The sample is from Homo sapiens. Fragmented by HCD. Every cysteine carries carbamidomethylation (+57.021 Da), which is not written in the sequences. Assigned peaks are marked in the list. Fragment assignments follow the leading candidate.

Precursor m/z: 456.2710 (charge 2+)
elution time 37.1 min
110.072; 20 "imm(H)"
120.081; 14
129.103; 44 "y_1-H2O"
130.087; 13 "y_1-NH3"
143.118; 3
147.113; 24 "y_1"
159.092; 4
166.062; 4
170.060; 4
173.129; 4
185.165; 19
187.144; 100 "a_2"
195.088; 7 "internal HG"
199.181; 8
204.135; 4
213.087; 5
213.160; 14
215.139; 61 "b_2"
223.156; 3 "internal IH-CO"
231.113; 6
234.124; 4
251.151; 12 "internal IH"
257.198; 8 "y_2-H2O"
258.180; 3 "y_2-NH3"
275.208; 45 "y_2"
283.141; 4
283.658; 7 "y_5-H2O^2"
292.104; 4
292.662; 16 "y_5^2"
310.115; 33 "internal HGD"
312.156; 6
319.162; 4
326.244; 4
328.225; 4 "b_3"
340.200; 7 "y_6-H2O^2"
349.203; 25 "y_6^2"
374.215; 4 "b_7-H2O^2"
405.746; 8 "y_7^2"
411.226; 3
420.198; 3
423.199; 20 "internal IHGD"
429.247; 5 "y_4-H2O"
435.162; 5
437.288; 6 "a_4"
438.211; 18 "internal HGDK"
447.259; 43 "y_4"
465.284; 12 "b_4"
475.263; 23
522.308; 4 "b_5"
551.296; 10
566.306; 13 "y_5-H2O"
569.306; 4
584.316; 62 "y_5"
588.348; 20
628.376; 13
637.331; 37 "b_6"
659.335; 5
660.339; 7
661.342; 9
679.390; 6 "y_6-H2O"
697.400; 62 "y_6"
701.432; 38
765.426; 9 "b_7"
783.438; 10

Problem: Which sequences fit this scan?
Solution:
#1 TLIHGDKK | 0.99

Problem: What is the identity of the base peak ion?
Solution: m/z 187.144 is labelled a_2, which refers to the first 2 residues (TL), charge 1+, minus CO.

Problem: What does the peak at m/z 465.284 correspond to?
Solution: Assignment for m/z 465.284: b_4, i.e. the first 4 residues (TLIH), charge 1+.

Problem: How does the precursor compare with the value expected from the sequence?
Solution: The calculated m/z is 456.2691, so the error is +4.2 ppm.

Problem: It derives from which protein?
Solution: Cytosolic 10-formyltetrahydrofolate dehydrogenase (ALDH1L1, O75891), residues 122 to 129.